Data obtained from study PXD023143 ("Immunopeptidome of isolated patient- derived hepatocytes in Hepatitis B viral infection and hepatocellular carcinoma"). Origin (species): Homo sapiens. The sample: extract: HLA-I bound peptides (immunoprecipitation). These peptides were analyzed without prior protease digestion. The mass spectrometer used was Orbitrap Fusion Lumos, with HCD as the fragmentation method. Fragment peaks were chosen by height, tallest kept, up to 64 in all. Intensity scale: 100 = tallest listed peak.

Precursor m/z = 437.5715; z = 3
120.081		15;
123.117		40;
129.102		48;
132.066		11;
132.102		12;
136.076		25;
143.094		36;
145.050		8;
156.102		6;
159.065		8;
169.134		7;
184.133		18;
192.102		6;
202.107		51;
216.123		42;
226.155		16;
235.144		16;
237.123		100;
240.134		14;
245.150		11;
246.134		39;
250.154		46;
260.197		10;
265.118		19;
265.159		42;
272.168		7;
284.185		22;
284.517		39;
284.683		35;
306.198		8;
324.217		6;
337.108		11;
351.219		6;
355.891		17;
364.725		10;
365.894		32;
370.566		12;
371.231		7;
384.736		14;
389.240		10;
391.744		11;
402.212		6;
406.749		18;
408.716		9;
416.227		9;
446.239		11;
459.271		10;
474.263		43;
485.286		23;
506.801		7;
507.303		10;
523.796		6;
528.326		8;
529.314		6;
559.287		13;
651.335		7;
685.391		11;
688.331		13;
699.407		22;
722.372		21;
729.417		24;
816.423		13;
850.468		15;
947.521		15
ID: TYVPKAFDEKL (0.99)
Calculated mass: 1309.6918 Da | Error: +0.7 ppm | Matched intensity: 27% | Bond coverage: 8 of 10 | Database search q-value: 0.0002 | Protein: Albumin (ALB, P02769) | Residues: 519-529 | Organism: Bos taurus | Neutral mass: 1309.693 Da | Order taken from the database: T1-Y2, F7-D8
Ion assignments:
120.081 Imm-F
132.102 y1
136.076 Imm-Y
237.123 a2
260.197 y2
265.118 b2
371.231 y3-H2O
389.240 y3
474.263 y8^2
523.796 y9^2
559.287 internal-PKAFD
651.335 y5
688.331 internal-PKAFDE
722.372 y6
850.468 y7
947.521 y8